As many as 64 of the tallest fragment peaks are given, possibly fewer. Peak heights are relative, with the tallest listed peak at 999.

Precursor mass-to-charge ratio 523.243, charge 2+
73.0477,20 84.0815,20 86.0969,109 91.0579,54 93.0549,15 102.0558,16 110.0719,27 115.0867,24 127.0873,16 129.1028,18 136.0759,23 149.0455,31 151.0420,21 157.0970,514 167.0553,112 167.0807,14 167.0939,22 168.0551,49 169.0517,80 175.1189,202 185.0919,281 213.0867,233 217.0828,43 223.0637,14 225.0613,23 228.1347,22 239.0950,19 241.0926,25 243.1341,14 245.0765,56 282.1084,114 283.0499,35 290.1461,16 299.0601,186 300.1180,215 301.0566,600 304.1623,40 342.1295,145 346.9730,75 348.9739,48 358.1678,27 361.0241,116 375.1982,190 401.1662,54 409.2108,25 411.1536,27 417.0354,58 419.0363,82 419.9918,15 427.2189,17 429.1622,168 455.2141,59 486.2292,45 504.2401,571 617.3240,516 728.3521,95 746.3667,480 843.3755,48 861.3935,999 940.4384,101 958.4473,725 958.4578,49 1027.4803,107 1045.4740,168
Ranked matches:
- SPDEIEAER | 99%
Formula: C42H68N12O19; Calculated mass: 1044.4724 Da; Share of listed intensity explained: 75%; Bonds covered: 8 of 8; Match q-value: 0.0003; Species: Pseudomonas aeruginosa; Stretches of unproven order: none
Marked peaks: immonium L/I 86.10, immonium E 102.06, a2 157.10, b2-H2O 167.08, y1 175.12, b2 185.09, int. PD 213.09, int. DE-CO 217.08, int. EI 243.13, int. DE 245.08, b3-H2O 282.11, b3 300.12, y2 304.16, int. PDE 342.13, y3-NH3 358.17, y3 375.20, a4 401.17, b4-H2O 411.15, b4 429.16, int. PDEI 455.21, y4-H2O 486.23, y4 504.24, y5 617.32, y6-H2O 728.35, y6 746.37, y7-H2O 843.38, y7 861.39, y8-H2O 940.44, y8 958.45, prec 1045.47

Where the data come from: Species sampled: Pseudomonas aeruginosa BWHPSA046. Conditions of this sample: strain: PAO1; material: total cell lysate; extract: streptavidin enrichment of desthiobiotin-clicked proteins. The digesting enzyme was trypsin. Acquisition was done on Q Exactive Plus. Charge deconvolution was applied to those fragments whose charge was readable.